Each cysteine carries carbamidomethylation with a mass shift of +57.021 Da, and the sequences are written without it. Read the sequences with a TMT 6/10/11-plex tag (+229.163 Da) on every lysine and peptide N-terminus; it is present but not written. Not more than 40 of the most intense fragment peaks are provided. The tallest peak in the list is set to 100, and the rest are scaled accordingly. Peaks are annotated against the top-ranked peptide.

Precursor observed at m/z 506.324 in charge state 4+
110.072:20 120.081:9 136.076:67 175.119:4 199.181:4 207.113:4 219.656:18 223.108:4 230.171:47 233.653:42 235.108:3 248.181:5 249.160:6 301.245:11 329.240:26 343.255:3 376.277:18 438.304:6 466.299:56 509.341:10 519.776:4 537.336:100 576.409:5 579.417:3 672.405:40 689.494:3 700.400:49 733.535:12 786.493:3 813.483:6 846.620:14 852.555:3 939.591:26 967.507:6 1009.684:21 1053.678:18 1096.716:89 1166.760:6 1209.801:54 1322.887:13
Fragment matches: y1 (376.277), y2 (733.535), y3 (846.620), y4 (1009.684), y5 (1096.716), y6 (1209.801), y7 (1322.887), b1 (329.240), b2 (466.299), b2^2+ (233.653), b3 (537.336), b4 (700.400), b5 (813.483), a1 (301.245), a2 (438.304), a3 (509.341), a4 (672.405), int. AY-CO (207.113), int. AY (235.108), imm. H (110.072), imm. Y (136.076), intact tag (230.171)
Plausible peptides: {"VHAYIISYLKK": "high"}
Chemical formula: C89[13C]12H163N18[15N]3O21
Intensity explained: 85%
Bonds covered: 10 of 10
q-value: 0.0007
Observed mass: 2021.267 Da
Stretches of unproven order: none

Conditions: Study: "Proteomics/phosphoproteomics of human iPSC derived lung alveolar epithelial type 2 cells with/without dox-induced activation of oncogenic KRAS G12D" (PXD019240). Sample: Homo sapiens. Recorded for this sample: strain: iPSC line with NKX2-1 GFP and SFTPC tdTomato reporters; material: iPSC-derived alveolar epithelial type 2 cells; genotype: doxycycline-inducible KRAS G12D in AAVS1; extract: whole proteome; tmt mix: doxycycline vs vehicle. Protein cleavage by trypsin. The peptides were measured on Q Exactive HF-X. Multiply charged fragments may be listed at their singly charged m/z, since the data were charge-deconvoluted.